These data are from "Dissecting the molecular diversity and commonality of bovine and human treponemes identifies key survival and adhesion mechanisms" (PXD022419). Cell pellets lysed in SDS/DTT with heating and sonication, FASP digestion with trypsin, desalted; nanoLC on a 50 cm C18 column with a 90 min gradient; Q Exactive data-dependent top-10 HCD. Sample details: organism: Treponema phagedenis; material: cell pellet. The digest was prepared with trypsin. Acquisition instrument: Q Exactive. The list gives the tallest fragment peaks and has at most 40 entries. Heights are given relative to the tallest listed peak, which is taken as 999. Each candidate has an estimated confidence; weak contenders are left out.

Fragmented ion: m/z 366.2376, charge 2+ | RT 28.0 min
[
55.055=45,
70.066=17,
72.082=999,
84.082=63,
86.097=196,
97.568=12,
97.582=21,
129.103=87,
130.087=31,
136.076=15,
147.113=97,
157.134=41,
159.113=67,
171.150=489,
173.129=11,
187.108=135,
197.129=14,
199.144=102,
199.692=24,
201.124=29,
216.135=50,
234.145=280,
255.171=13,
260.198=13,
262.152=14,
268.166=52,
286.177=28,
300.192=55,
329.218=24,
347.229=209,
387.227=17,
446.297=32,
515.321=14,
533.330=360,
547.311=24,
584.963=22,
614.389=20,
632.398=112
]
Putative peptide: VVSVLSK [0.99]
Mods: none
Molecular formula: C33H62N8O10
Monoisotopic mass: 730.4589 Da
Precursor error: +2.4 ppm
Matched intensity: 93%
Cleavages seen: 6 of 6
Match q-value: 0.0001
Protein: Transketolase (tkt, A0A0B7GWP7)
Location: 579-585
What each peak is: 147.113 (y1) | 234.145 (y2) | 347.229 (y3) | 446.297 (y4) | 533.330 (y5) | 632.398 (y6) | 199.144 (b2) | 286.177 (b3) | 129.103 (y1-H2O) | 130.087 (y1-NH3) | 216.135 (y2-H2O) | 329.218 (y3-H2O) | 515.321 (y5-H2O) | 614.389 (y6-H2O) | 268.166 (b3-H2O) | 171.150 (a2) | 159.113 (VS-CO internal) | 173.129 (LS-CO internal) | 187.108 (VS internal) | 201.124 (LS internal) | 300.192 (SVL internal) | 387.227 (SVLS internal) | 72.082 (immonium V) | 84.082 (immonium K-NH3) | 86.097 (immonium L/I)